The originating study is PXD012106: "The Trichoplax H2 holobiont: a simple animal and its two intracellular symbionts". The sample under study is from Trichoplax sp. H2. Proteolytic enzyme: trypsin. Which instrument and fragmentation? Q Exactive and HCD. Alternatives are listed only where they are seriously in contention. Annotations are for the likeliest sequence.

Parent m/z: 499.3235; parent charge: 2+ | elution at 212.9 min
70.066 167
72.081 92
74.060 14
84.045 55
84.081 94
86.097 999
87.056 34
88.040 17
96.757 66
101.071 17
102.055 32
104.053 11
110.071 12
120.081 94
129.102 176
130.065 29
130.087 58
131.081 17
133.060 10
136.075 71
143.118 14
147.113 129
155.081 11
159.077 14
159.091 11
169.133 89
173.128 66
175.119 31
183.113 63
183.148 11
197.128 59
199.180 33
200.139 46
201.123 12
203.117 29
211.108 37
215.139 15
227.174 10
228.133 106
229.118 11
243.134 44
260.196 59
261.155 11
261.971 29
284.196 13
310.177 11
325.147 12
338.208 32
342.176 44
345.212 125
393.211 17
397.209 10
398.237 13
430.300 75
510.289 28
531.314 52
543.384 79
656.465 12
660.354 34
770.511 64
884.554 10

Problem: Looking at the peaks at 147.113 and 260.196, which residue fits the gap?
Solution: The spacing of 113.083 matches leucine or isoleucine (L/I), whose residue mass is 113.084.

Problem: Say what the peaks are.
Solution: 84.08 K-NH3 immonium | 86.10 L/I immonium | 87.06 N immonium | 129.10 y1-H2O | 130.09 y1-NH3 | 147.11 y1 | 199.18 int. LI-CO | 200.14 a2 | 211.11 b2-NH3 | 227.17 int. LI | 228.13 b2 | 260.20 y2 | 284.20 int. LIG | 325.15 b3-NH3 | 342.18 b3 | 398.24 int. NLIG | 430.30 y4 | 543.38 y5 | 656.47 y6 | 770.51 y7 | 884.55 y8

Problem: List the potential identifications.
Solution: {"LNNLIGILK": "99%"}

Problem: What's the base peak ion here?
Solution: That's L/I immonium at m/z 86.097, in other words the immonium ion of leucine or isoleucine.

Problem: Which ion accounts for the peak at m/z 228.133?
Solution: Ion: b2. m/z: 228.133. Corresponds to the first 2 residues (LN), charge 1+.